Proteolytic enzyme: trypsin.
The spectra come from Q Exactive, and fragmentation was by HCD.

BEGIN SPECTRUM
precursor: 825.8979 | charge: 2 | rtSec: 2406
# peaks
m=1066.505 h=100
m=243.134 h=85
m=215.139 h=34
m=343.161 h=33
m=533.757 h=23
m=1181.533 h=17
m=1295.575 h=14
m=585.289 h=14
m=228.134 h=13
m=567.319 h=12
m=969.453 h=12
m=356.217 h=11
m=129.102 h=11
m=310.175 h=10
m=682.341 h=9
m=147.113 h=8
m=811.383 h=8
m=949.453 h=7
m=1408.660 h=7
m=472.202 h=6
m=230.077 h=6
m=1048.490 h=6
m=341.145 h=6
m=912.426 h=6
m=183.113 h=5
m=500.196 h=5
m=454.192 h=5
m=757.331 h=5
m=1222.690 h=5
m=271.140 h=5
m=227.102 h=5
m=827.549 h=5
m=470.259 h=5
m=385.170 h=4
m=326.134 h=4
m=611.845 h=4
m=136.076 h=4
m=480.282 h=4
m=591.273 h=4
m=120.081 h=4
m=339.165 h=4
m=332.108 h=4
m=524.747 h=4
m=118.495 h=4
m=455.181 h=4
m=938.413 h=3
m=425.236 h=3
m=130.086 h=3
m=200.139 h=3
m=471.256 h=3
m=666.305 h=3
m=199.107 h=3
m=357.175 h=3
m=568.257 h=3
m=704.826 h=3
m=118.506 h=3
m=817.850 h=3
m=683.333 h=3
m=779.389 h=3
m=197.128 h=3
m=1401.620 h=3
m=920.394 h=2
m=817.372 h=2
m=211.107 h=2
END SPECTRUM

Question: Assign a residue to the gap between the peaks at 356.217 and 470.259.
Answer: It works out to 114.042, which fits asparagine (N) (residue mass 114.043).

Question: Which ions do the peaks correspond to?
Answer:
m/z 147.113: y1
m/z 310.175: y2
m/z 480.282: y4
m/z 567.319: y5
m/z 811.383: y7
m/z 912.426: y8
m/z 1066.505: y10
m/z 533.757: y10++
m/z 1181.533: y11
m/z 591.273: y11++
m/z 1295.575: y12
m/z 1408.660: y13
m/z 704.826: y13++
m/z 243.134: b2
m/z 356.217: b3
m/z 470.259: b4
m/z 585.289: b5
m/z 682.341: b6
m/z 969.453: b9
m/z 129.102: y1-H2O
m/z 130.086: y1-NH3
m/z 1048.490: y10-H2O
m/z 524.747: y10-H2O++
m/z 568.257: b5-NH3
m/z 215.139: a2
m/z 200.139: internal-LN-CO
m/z 228.134: internal-LN
m/z 230.077: internal-ND
m/z 332.108: internal-EDS
m/z 339.165: internal-ELN-H2O
m/z 343.161: internal-LND
m/z 357.175: internal-ELN
m/z 385.170: internal-PGTE
m/z 472.202: internal-ELND
m/z 500.196: internal-PGTED
m/z 136.076: imm. Y

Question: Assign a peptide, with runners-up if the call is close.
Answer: LELNDPGTEDSGLYK
Estimated confidence: 0.99

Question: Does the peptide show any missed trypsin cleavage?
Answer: Zero missed sites.